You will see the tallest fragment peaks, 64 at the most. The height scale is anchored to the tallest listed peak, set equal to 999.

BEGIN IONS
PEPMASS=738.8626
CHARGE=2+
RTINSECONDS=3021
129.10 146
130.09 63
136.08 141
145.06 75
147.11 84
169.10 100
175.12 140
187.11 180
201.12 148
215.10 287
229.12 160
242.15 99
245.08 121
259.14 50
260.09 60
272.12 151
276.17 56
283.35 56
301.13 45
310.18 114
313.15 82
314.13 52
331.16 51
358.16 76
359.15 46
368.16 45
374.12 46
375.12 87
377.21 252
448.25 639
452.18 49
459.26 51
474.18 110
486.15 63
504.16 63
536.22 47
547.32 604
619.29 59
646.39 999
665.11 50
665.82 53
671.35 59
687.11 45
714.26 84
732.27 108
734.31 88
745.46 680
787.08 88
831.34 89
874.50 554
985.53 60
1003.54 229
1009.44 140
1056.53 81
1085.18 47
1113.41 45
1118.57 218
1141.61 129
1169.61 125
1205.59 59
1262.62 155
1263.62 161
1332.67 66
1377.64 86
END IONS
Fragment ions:
- y1, 175.12
- y2, 276.17
- y3, 377.21
- y4, 448.25
- y5, 547.32
- y6, 646.39
- y7, 745.46
- y8, 874.50
- y9, 1003.54
- y10, 1118.57
- y11, 1205.59
- y12, 1262.62
- y13, 1377.64
- b2, 215.10
- b3, 272.12
- b4, 359.15
- b5, 474.18
- b7, 732.27
- b8, 831.34
- y2-NH3, 259.14
- y9-H2O, 985.53
- b7-H2O, 714.26
- a2, 187.11
- a4, 331.16
- int. GS, 145.06
- int. EV-CO, 201.12
- int. EV, 229.12
- int. DE, 245.08
- int. DGS, 260.09
- int. EEV, 358.16
- int. DEE, 374.12
- int. DGSD, 375.12
- y12 iso1, 1263.62
Best candidate: VDGSDEEVVVATTR
Conf.: 0.99
Chemical formula: C60H101N17O26
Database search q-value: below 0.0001
Stretches of unproven order: none

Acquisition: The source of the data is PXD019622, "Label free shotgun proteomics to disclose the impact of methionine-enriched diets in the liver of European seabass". The sample analysed here came from Dicentrarchus labrax. Recorded for this sample: material: liver; time: 85 days of feeding. The digestion used trypsin. MS instrument: Q Exactive.